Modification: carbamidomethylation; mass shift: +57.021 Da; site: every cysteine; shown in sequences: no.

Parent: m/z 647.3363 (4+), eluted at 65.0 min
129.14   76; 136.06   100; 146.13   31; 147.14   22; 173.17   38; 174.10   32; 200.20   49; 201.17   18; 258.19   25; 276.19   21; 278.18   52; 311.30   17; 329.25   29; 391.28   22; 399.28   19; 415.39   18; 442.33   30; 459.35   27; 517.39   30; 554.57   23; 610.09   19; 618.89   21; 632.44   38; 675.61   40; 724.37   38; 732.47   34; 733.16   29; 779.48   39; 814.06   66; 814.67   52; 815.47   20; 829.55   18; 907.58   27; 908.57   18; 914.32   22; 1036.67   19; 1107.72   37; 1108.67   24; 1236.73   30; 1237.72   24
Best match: AKELW[Trp->Kynurenin]QSIYNLEAEKFDLQEK [0.85]; else anything else [0.15]
PTMs: oxidation to kynurenine on W5
Chemical formula: C117H180N28O38
Precursor error: +5.7 ppm
Share of listed intensity explained: 66%
Bond coverage: 14 of 20
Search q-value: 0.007
Taxon: Homo sapiens
Neutral mass: 2585.316 Da
Labelled peaks:
  129.14 y1-H2O+
  136.06 imm(Y)
  200.20 b2+
  258.19 y2-H2O+
  276.19 y2+
  311.30 b3-H2O+
  329.25 b3+
  442.33 b4+
  517.39 y4+
  554.57 y9++
  610.09 y10-H2O++ or y15+++
  618.89 y10++
  632.44 y5+ or b5+
  675.61 y11++
  732.47 y12++
  779.48 y6+
  814.06 y13++
  829.55 b7-H2O+
  907.58 y7+
  908.57 y7+ 13C
  914.32 y15++
  1036.67 y8+
  1107.72 y9+
  1108.67 y9+ 13C
  1236.73 y10+

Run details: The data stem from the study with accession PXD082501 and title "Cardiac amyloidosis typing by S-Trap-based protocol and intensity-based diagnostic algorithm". Species: Homo sapiens. Digestion: trypsin. Measured on Orbitrap Fusion (HCD). Fragment m/z values are accurate only to about 0.5.